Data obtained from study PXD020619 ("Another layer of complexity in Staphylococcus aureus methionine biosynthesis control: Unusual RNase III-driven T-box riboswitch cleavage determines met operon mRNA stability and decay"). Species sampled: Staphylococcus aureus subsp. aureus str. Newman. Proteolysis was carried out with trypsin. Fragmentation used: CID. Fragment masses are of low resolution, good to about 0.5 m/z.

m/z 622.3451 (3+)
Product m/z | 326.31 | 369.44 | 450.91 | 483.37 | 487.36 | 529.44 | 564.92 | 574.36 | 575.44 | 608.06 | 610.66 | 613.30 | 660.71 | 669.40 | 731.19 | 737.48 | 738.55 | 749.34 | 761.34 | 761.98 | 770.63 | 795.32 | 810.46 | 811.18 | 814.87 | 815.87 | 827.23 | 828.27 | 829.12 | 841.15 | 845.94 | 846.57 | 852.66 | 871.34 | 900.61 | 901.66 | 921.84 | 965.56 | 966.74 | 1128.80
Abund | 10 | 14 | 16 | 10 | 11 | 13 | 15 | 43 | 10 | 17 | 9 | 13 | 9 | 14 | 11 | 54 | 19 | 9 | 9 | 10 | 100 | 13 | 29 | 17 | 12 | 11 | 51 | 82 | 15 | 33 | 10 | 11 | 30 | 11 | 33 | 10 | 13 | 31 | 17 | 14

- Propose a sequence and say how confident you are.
  VIIPDISNIYYSQLAR (confidence 0.99)

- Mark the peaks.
  y13^2 (770.63); y6 (737.48); y14^2 (827.23); y5 (574.36); y7 (900.61); b9 (965.56); b8 (852.66); b14^2 (810.46); b9 iso1 (966.74); y10^2 (608.06); y7^2 (450.91); b10 (1128.80); y6^2 (369.44); y4 (487.36); y5 iso1 (575.44); y7 iso1 (901.66); b9^2 (483.37); b3 (326.31); b15^2 (845.94)